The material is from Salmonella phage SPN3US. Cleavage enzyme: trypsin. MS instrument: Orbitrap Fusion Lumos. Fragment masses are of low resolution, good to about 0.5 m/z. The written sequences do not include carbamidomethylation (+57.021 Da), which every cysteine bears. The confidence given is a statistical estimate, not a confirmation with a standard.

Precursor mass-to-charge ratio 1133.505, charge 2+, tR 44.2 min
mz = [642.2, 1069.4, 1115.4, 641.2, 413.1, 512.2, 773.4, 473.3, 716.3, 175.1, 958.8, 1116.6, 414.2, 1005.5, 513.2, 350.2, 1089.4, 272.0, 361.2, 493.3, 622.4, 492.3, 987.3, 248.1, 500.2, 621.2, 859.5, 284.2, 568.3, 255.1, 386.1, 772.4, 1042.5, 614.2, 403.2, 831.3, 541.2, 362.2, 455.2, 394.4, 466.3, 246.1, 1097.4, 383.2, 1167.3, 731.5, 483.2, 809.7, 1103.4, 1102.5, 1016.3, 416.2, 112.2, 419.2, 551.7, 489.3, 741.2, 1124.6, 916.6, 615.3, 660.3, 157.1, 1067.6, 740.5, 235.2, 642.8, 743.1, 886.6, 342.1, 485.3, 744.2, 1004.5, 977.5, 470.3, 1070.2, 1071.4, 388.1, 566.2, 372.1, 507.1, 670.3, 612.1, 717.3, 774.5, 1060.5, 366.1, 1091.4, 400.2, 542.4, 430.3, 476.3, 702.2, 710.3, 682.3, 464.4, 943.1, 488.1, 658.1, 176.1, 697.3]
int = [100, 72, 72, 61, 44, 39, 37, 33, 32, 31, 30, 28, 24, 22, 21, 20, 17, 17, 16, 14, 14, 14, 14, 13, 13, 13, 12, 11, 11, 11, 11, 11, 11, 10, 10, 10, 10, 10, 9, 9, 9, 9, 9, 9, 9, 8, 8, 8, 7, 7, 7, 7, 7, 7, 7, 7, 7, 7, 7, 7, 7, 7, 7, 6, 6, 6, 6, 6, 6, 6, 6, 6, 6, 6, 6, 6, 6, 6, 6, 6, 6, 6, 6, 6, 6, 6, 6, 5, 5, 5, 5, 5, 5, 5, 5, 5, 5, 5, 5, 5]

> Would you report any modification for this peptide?
None to report.

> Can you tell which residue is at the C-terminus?
R, that is, arginine.

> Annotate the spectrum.
* 157.1 = y(1)-H2O
* 175.1 = y(1)
* 235.2 = b(2)
* 255.1 = y(2)-NH3
* 272.0 = y(2)
* 350.2 = b(3)
* 386.1 = y(3)
* 483.2 = y(4)-NH3
* 485.3 = a(4)
* 500.2 = y(4)
* 513.2 = b(4)
* 614.2 = b(5)
* 716.3 = y(6)
* 717.3 = y(6) M+1
* 831.3 = y(7)
* 1102.5 = y(9)
* 1124.6 = precursor-H2O^2+

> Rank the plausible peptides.
AYDYTPAPGIDRDDSENNPR
Confidence: 0.99